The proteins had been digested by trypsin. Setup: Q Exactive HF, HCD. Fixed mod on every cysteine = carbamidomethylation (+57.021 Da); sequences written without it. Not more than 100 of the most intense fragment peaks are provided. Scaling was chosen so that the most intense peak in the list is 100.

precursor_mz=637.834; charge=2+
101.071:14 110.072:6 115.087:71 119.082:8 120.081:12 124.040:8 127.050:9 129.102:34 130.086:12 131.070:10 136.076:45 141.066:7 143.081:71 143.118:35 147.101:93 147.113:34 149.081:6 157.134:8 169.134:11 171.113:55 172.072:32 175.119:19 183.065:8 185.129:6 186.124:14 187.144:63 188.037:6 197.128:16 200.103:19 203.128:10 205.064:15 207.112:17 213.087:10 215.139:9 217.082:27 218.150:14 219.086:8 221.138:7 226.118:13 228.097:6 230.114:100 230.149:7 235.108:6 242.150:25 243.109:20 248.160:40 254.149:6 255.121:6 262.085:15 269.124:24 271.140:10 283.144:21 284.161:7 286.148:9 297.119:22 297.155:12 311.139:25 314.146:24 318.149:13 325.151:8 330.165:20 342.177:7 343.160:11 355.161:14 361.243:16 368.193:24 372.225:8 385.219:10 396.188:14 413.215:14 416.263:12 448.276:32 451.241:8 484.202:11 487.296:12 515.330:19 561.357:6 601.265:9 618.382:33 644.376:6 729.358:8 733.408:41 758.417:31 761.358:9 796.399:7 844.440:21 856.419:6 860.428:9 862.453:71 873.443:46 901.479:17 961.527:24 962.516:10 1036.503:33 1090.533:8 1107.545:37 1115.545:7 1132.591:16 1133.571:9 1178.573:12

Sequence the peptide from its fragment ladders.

The precursor sits at m/z 637.834 with charge 2+, so the neutral mass is 1273.653 Da.

The y series is read from the C-terminus and starts from water plus a proton (19.018):
y1 147.113: +128.095 = K
y2 248.160: +101.047 = T
y3 361.243: +113.083 = L/I
y4 448.276: +87.033 = S
y5 561.357: +113.081 = L/I
y6 618.382: +57.025 = G
y7 733.408: +115.026 = D
y8 862.453: +129.045 = E
y9 961.527: +99.074 = V
y11 1132.591: +171.064 = possibly G + N
From the end of the y ladder to the whole peptide (MH+): 142.07 = maybe A + A

b-ion series, N-terminus onward, starting at 1.007 (a proton):
b2 143.081: +142.074 = maybe A + A
b3 200.103: +57.022 = G
b4 314.146: +114.043 = N
b5 413.215: +99.069 = V

What the steps support is <142.074>GNVEDGLSLTK; they leave the rest open. Each L may be isoleucine.

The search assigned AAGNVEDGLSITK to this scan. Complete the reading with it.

142.074 Da is AA, whose residues add up to 142.074.
The peptide's calculated mass is 1273.651 Da.

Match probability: 99%
Peak annotations:
  115.087 a2
  143.081 b2
  862.453 y8
  733.408 y7
  248.160 y2
  147.113 y1
  129.102 y1-H2O
  618.382 y6
  448.276 y4
  961.527 y9
  314.146 b4
  297.119 b4-NH3
  844.440 y8-H2O
  243.109 internal AGN
  200.103 b3
  1132.591 y11
  361.243 y3
  396.188 b5-NH3
  413.215 b5
  130.086 y1-NH3
  343.160 internal NVE
  385.219 a5
  271.140 internal GNV
  286.148 a4
  325.151 internal NVE-H2O
  230.149 y2-H2O
  342.177 internal AGNV
  561.357 y5